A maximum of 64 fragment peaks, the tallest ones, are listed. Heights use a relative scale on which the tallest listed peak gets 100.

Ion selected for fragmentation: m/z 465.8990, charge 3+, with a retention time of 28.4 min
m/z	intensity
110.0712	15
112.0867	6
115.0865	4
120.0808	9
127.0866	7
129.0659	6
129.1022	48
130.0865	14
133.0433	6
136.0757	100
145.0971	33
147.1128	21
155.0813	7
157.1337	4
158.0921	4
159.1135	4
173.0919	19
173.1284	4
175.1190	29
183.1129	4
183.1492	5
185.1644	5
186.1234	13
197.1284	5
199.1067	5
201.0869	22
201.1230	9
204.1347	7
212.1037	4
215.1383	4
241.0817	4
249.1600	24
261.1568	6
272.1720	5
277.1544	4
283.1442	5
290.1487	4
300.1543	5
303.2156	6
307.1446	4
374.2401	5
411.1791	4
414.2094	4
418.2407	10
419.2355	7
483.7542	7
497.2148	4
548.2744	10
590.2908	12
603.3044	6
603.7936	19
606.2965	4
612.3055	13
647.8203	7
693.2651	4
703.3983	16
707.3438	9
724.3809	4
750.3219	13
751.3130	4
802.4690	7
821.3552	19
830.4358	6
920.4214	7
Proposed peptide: TAQEEITEYRR, confident
Molecular formula: C58H94N18O22
Monoisotopic mass: 1394.6790 Da
Precursor mass error: -2.7 ppm
Intensity explained: 43%
Bonds covered: 7 of 10
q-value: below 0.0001
From protein: Neurofilament heavy chain (NEFH, G1SL24)
Location: 309-319
Observed mass: 1394.675 Da
Residues the ladder does not order: T7-R10
Annotated peaks: y1 (175.1190), y5 (724.3809), y6^2 (419.2355), y7^2 (483.7542), y8^2 (548.2744), y9^2 (612.3055), y10^2 (647.8203), b2 (173.0919), y1-17 (158.0921), y4-17 (606.2965), y5-17 (707.3438), y9-18^2 (603.3044), y9-17^2 (603.7936), b2-18 (155.0813), b3-18 (283.1442), a2 (145.0971), internal-IT-18 (197.1284), internal-IT (215.1383), immonium R-17 (112.0867), immonium Y (136.0757)
Further peaks fit a co-eluting peptide: YLAEVAC[Carbamidomethyl]GDDRK, 3+, precursor 466.22. Ions: y1 (147.1128), b2 (277.1544), y2 (303.2156), y3 (418.2407), y5 (590.2908), y6 (750.3219), y7 (821.3552), y8 (920.4214)

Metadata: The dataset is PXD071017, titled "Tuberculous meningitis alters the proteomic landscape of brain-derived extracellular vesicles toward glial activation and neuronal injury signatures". Organism(s): Oryctolagus cuniculus. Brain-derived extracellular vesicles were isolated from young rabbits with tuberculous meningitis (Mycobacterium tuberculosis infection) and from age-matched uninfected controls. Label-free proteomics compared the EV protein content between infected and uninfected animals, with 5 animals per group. Recorded for this sample: material: brain-derived extracellular vesicles. Enzyme: trypsin. The peptides were measured on Orbitrap Exploris 240.